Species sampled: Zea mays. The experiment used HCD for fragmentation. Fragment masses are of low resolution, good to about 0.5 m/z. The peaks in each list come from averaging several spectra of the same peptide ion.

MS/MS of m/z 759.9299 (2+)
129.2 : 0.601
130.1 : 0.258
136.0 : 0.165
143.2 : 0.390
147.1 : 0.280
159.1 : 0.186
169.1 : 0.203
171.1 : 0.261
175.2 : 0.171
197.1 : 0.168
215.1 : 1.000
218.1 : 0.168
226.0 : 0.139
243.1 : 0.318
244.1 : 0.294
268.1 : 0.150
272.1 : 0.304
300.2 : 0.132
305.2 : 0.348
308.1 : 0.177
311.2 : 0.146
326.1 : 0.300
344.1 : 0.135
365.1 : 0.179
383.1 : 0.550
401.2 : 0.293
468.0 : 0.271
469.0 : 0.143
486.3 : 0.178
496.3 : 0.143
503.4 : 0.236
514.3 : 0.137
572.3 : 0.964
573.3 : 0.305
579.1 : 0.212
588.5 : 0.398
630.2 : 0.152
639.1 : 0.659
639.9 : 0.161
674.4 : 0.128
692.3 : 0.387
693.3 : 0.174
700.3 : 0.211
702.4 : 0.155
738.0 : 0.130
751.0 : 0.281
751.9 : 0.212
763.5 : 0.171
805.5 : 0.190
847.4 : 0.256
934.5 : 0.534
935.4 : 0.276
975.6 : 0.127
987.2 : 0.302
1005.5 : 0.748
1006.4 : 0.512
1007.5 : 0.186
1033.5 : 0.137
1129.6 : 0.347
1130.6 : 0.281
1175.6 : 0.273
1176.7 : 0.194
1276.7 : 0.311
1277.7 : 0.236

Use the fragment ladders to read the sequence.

Precursor m/z 759.9299, charge 2+, neutral mass 1517.845 Da.

y series read C-terminus first; origin at water plus a proton (19.018):
y1 147.1: +128.1 = K/Q
y2 218.1: +71.0 = A
y3 305.2: +87.1 = S
y 572.3: +267.1 = an unresolved gap
y 700.3: +128.0 = K/Q
y 847.4: +147.1 = F
y 934.5: +87.1 = S
y 1005.5: +71.0 = A
y 1175.6: +170.1 = a gap, perhaps A + V, or G + L/I
y 1276.7: +101.1 = T
Subtracting the last y ion from MH+: 242.2 = a gap, perhaps E + L/I, or K/Q + N

b ions, from the N-terminus, starting at a proton (1.007):
b2 243.1: +242.1 = a gap, perhaps E + L/I, or K/Q + N
b3 344.1: +101.0 = T
b4 401.2: +57.1 = G
b5 514.3: +113.1 = L/I

That gives <gap 242.1>TGLASF(K/Q)<gap 267.1>SA(K/Q); these steps do not settle the rest. L is written for L/I.

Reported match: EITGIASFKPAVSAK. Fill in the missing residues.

242.1 = EI (calculated 242.127)
267.1 = PAV (calculated 267.158)
Calculated mass 1517.845 Da; observed 1517.845 Da.

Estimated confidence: 0.99
Interpreted peaks:
215.1 a2
572.3 y6
1005.5 y10
639.1 y13^2+
934.5 y9
1006.4 y10 M+1
588.5 y12^2+
305.2 y3
243.1 b2
1276.7 y13
573.3 y6 M+1
326.1 b3-18
401.2 b4
751.0 precursor-18^2+
147.1 y1
935.4 y9 M+1
1175.6 y12
468.0 y9^2+
847.4 y8
1277.7 y13 M+1
503.4 y10^2+
700.3 y7
1176.7 y12 M+1
486.3 a5
218.1 y2
496.3 b5-18
514.3 b5
344.1 b3